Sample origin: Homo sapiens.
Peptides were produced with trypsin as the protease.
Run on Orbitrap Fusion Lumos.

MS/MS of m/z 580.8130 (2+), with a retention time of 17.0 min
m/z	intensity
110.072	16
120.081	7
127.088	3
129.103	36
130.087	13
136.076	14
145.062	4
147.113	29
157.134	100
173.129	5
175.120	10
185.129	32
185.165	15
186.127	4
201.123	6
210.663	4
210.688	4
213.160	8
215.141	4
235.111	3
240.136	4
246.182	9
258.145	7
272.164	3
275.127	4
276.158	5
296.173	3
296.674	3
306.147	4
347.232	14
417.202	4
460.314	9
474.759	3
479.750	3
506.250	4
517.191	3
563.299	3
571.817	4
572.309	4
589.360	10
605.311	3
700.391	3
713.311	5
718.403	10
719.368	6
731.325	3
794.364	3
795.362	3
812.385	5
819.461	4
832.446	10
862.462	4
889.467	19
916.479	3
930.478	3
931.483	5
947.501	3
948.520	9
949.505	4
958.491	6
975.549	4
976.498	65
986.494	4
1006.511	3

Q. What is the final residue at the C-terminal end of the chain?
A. K = lysine.

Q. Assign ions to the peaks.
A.
* 129.10 = y1-H2O
* 130.09 = y1-NH3
* 145.06 = internal SG
* 147.11 = y1
* 157.13 = a2
* 173.13 = internal LS-CO
* 185.13 = b2
* 201.12 = internal LS
* 215.14 = internal LT
* 240.14 = internal LSG-H2O
* 246.18 = y2
* 258.15 = internal LSG
* 272.16 = b3
* 347.23 = y3
* 460.31 = y4
* 479.75 = y9-H2O++
* 571.82 = parent-H2O++
* 572.31 = parent-NH3++
* 589.36 = y5
* 700.39 = y6-H2O
* 718.40 = y6
* 832.45 = y7
* 889.47 = y8
* 958.49 = y9-H2O
* 976.50 = y9

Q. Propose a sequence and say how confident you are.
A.
- ALSGNEELTVK - firm

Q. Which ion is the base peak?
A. That peak, m/z 157.134, is a2: the first 2 residues (AL), charge 1+, minus CO.

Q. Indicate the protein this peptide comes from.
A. Endoplasmin (HSP90B1, P14625), residues 125 to 135.

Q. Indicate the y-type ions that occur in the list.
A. y1, y2, y3, y4, y5, y6, y7, y8 and y9.

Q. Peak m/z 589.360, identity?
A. The ion observed at m/z 589.360 is y5. It represents the last 5 residues (ELTVK), charge 1+.